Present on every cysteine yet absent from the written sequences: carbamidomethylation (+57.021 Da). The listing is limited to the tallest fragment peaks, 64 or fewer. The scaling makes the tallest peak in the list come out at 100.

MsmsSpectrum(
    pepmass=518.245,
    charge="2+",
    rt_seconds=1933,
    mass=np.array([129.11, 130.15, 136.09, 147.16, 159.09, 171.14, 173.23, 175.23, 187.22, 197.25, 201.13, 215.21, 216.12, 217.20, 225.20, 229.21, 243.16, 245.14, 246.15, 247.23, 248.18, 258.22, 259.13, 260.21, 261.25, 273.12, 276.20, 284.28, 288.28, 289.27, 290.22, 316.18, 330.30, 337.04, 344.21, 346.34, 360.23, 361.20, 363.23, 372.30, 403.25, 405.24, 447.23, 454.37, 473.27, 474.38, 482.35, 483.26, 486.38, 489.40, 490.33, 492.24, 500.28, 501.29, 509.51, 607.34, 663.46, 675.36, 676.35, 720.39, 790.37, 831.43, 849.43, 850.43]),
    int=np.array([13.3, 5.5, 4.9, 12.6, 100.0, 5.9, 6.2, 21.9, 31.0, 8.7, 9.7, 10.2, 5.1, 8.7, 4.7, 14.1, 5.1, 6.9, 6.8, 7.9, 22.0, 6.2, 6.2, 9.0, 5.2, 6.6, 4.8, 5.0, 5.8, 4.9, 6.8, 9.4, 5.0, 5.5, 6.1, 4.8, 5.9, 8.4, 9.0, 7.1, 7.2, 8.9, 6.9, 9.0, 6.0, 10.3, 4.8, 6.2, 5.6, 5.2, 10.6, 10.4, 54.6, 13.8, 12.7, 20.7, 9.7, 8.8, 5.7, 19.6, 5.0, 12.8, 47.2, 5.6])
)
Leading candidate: SVEIDEDTK
Posterior probability: 99%
Calculated monoisotopic mass: 1034.4768 Da; Backbone bonds with an ion: 7 of 8; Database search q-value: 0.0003; From protein: Uncharacterized protein (SPN3US_0175, G5DER8); Taxon: Salmonella phage; Precursor neutral mass: 1034.475 Da; Order taken from the database: S1-V2
What each peak is: 147.16 y1 +K, 248.18 y2 +T, 363.23 y3 +D, 492.24 y4 +E, 607.34 y5 +D, 720.39 y6 +I, 849.43 y7 +E, 187.22 b2 +SV, 316.18 b3 +E, 129.11 y1-H2O, 831.43 y7-H2O, 159.09 a2, 288.28 a3, 509.51 prec-H2O++, 850.43 y7 M+1

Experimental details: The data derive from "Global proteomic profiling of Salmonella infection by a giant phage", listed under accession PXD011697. Taxon: Salmonella phage SPN3US. Recorded for this sample: material: cells; medium: M9CA medium with glucose. The proteins had been digested by trypsin. Instrument: Orbitrap Fusion Lumos. Fragment masses are of low resolution, good to about 0.5 m/z.